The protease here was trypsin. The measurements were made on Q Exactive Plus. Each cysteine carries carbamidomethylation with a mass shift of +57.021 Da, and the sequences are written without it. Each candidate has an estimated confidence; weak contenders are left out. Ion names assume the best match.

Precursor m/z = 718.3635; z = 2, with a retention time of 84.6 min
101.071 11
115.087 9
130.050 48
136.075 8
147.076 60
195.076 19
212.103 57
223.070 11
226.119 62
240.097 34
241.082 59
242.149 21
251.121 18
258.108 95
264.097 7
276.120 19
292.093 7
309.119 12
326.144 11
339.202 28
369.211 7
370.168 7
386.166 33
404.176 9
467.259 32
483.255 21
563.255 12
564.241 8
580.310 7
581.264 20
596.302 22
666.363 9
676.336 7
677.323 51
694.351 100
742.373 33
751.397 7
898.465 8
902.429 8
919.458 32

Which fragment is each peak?
147.076 y1 +Q, 276.120 y2 +E, 404.176 y3 +Q, 742.373 y6 +PQL, 212.103 b2 +NP, 326.144 b3 +N, 581.264 b6 +PSA, 694.351 b7 +L, 919.458 b9 +PQ, 130.050 y1-17, 258.108 y2-18, 386.166 y3-18, 195.076 b2-17, 309.119 b3-17, 563.255 b6-18, 564.241 b6-17, 676.336 b7-18, 677.323 b7-17, 902.429 b9-17, 226.119 int. PQ, 242.149 int. QL, 339.202 int. LPQ, 369.211 int. PSAL, 467.259 int. PQLQ, 580.310 int. PNPSAL, 596.302 int. PQLQE, 101.071 imm(Q)

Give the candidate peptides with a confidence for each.
  NPNPSALPQLQEQ (prob. 0.99)

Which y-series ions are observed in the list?
y1, y2, y3 and y6.